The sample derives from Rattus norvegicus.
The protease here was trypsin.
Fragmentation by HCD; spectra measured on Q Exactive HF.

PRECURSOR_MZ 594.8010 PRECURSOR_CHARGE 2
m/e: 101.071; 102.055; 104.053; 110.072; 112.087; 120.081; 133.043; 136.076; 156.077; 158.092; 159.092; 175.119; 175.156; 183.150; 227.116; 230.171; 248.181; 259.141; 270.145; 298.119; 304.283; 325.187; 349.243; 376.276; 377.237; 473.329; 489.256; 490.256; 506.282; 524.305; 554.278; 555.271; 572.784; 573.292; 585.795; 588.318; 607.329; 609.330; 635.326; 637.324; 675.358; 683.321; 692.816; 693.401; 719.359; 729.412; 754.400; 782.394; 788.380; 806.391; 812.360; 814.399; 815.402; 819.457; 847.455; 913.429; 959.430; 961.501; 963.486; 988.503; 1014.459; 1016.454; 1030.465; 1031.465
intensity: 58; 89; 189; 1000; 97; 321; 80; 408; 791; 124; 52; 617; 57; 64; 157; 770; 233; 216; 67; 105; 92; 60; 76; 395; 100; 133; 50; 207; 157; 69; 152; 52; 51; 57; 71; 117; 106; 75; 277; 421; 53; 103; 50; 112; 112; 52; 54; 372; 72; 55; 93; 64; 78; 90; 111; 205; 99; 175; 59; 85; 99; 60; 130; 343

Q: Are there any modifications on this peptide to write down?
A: Yes, the peptide carries a TMT 6/10/11-plex tag on the N-terminus.

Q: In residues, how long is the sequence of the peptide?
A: Residue count: 7.

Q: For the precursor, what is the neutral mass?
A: Computed: 1187.587 Da. Method: (m/z − 1.00728) × 2.

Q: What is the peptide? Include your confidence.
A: (+229.16)-FEEFMTR, probability 0.99

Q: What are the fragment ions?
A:
102.06  E immonium
104.05  M immonium
112.09  R-NH3 immonium
120.08  F immonium
158.09  y1-NH3
175.12  y1
230.17  intact tag
259.14  y2-NH3
349.24  a1
377.24  b1
506.28  b2
554.28  y4
585.80  precursor-H2O^2+
607.33  a3
635.33  b3
683.32  y5
754.40  a4
782.39  b4
812.36  y6
913.43  b5